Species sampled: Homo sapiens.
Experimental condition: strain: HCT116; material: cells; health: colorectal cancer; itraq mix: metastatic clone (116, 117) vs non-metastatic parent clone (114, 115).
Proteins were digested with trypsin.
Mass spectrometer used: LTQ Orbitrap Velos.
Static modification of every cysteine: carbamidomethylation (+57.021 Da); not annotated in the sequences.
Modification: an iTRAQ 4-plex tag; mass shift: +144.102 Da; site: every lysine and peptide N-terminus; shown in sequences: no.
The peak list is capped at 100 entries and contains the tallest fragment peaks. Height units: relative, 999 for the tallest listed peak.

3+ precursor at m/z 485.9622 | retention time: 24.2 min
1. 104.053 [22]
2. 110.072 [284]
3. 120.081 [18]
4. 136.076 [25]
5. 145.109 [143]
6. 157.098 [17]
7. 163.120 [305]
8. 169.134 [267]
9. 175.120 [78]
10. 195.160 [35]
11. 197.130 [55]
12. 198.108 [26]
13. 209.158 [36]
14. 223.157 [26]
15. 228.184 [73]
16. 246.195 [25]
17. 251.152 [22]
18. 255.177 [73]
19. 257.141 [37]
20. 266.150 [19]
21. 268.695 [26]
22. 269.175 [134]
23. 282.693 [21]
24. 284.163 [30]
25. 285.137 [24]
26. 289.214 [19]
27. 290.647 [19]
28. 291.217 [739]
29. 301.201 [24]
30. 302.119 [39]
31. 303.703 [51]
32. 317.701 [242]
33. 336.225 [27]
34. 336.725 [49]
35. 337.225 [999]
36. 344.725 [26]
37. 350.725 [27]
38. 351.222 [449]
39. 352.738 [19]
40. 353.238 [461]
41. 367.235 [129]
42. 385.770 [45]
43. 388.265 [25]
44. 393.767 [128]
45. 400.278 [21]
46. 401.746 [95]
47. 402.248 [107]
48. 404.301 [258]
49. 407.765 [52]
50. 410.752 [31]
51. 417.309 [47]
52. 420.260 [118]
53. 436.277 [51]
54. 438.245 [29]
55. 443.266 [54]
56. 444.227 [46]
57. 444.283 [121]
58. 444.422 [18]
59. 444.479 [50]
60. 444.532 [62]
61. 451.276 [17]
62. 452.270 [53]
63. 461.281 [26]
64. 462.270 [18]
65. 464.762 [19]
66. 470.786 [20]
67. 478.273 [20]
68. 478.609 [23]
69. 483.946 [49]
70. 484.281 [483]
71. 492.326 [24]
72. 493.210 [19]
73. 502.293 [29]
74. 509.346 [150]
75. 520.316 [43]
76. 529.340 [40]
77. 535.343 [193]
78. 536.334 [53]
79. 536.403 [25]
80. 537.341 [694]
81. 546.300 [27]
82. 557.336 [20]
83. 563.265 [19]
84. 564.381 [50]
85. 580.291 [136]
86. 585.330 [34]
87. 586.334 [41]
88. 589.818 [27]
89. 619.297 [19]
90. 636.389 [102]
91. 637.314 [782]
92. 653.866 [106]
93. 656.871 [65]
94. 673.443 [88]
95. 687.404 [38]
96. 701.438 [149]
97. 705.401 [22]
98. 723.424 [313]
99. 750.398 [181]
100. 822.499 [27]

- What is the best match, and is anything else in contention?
  RVHPVSTMIK
Estimated probability: 99%
Other candidates: -

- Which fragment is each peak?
    291.217 y1
  404.301 y2
  535.343 y3
  636.389 y4
  723.424 y5
  822.499 y6
  400.278 b2
  537.341 b3
  269.175 b3(2+)
  317.701 b4(2+)
  367.235 b5(2+)
  410.752 b6(2+)
  461.281 b7(2+)
  451.276 y7-18(2+)
  520.316 b3-17
  401.746 b6-18(2+)
  452.270 b7-18(2+)
  509.346 a3
  266.150 internal PVS-18
  284.163 internal PVS
  104.053 M immonium
  110.072 H immonium
  145.109 whole tag

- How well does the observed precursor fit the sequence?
  Theoretical m/z = 485.9618, thus error = +0.9 ppm.